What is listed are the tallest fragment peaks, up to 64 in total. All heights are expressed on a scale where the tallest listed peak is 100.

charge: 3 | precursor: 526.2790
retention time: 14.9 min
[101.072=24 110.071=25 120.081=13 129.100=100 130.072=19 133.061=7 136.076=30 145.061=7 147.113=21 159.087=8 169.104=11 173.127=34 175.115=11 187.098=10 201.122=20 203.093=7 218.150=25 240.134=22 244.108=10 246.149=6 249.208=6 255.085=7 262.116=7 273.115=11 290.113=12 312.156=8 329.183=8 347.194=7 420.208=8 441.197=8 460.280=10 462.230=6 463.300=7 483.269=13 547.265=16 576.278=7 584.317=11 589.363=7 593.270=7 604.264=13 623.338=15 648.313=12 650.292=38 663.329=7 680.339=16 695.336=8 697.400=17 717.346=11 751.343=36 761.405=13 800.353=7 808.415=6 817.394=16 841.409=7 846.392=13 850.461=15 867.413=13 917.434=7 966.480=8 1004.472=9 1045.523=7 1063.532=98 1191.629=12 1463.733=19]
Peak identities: imm. Q 101.072, imm. Y 136.076, y1 147.113, a2 173.127, b2 201.122, y2 218.150, b3-H2O 240.134, int. PVD 312.156, y3-H2O 329.183, y3 347.194, int. PVDE 441.197, y4 460.280, int. PVDEY 604.264, y5 623.338, b12^2 680.339, int. PVDEYL 717.346, b8-NH3 808.415, y7 867.413, y8 966.480, y9-H2O 1045.523, y9 1063.532, y10 1191.629, y13 1463.733
Suggested sequence: LSGQKPVDEYLEAK 0.99
Modified residues: none
Monoisotopic mass: 1575.8144 Da
Precursor error: +0.5 ppm
Bonds covered: 11 of 13
Neutral mass: 1575.815 Da
Order taken from the database: G3-Q4, D8-E9

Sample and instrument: The protease here was trypsin.